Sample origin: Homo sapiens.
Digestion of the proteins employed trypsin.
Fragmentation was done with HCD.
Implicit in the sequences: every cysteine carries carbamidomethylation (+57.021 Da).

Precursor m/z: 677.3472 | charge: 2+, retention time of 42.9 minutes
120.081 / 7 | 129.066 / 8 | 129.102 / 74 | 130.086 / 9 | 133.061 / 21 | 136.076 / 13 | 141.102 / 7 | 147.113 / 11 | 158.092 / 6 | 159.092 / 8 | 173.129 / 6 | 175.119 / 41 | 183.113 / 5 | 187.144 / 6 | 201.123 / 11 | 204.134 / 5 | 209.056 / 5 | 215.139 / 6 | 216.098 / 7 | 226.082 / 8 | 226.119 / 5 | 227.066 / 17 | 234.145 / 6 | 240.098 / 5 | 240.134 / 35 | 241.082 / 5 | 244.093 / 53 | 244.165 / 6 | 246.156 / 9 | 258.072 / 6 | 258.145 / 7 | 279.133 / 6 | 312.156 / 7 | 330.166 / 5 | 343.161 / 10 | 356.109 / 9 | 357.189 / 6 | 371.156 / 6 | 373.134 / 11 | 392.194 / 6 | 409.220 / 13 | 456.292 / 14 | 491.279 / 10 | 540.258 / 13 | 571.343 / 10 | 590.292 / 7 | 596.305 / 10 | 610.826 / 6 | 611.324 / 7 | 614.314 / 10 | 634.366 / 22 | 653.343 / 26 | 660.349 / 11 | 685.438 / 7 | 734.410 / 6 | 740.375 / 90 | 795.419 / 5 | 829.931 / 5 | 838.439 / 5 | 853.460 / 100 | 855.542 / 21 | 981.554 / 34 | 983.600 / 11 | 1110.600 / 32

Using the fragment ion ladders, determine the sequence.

For precursor m/z 677.3472 and charge 2+: neutral mass 1352.680 Da.

y fragments, read from the C-terminus, starting with one water and one proton (19.018):
y1 175.119: +156.101 = R
y2 246.156: +71.037 = A
y3 409.220: +163.064 = Y
y4 540.258: +131.038 = M
y5 653.343: +113.085 = L/I
y6 740.375: +87.032 = S
y7 853.460: +113.085 = L/I
y8 981.554: +128.094 = K
y9 1110.600: +129.046 = E
Whole peptide (MH+) minus the last y ion: 243.09 = a gap that may be D + Q, or E + N, or G + W (this step gives no order)

Start at 1.007 (a proton) and follow the b series from the N-terminus:
b2 244.093: +243.086 = a gap that may be D + Q, or E + N, or G + W (this step gives no order)
b3 373.134: +129.041 = E
b5 614.314: +241.180 = a gap that may be K + L/I (this step gives no order)

The steps fix <gap 243.086>EKLSLMYAR, where a mass stands for residues that they leave open. Each L may be isoleucine.

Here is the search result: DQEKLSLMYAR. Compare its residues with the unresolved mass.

The gap of 243.086 is DQ, calculated 243.086.
Peptide mass: 1352.676 Da (calculated).

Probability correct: 0.99
Ion assignments: 136.076 [imm. Y]; 158.092 [y1-NH3]; 173.129 [int(LS-CO)]; 175.119 [y1]; 183.113 [int(LS-H2O)]; 201.123 [int(LS)]; 216.098 [a2]; 226.082 [b2-H2O]; 227.066 [b2-NH3]; 240.134 [int(EK-H2O)]; 244.093 [b2]; 246.156 [y2]; 258.145 [int(EK)]; 356.109 [b3-NH3]; 373.134 [b3]; 392.194 [y3-NH3]; 409.220 [y3]; 491.279 [y8++]; 540.258 [y4]; 590.292 [b10++]; 596.305 [b5-H2O]; 610.826 [y10-H2O++]; 611.324 [y10-NH3++]; 614.314 [b5]; 653.343 [y5]; 740.375 [y6]; 853.460 [y7]; 981.554 [y8]; 1110.600 [y9]